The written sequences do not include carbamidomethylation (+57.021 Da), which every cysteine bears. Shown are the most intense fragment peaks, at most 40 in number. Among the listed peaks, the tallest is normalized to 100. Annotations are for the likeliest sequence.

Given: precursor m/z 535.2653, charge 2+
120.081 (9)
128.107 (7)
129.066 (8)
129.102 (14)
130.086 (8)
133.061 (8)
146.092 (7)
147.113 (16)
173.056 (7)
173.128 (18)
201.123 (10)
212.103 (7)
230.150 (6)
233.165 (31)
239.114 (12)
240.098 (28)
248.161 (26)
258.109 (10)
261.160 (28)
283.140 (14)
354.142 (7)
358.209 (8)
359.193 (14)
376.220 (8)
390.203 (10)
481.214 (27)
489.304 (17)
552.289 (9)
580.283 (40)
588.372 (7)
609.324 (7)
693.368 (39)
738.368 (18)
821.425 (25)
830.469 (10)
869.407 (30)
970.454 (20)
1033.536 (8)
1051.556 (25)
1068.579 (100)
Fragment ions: 147.113 (y1 +K); 609.324 (y5); 738.368 (y6 +E); 869.407 (y7 +M); 970.454 (y8 +T); 201.123 (b2 +VT); 129.102 (y1-H2O); 130.086 (y1-NH3); 376.220 (y3-NH3); 173.128 (a2); 120.081 (imm(F))
Peptide call: VTMEDTFVK 99%
Modifications: none
Elemental formula: C47H76N10O16S
Intensity explained: 22%
Bond coverage: 5 of 8
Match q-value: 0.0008
Protein match: HEAT repeat-containing protein 1 (Heatr1, G3X9B1)
Residues: 272-280
Organism: Mus musculus
Neutral mass: 1068.516 Da

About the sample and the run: The origin of the sample is Mus musculus. The digesting enzyme was trypsin. Mass spectrometer: Orbitrap Fusion Lumos. Where isotope peaks gave a fragment's charge, it was converted to its singly charged m/z.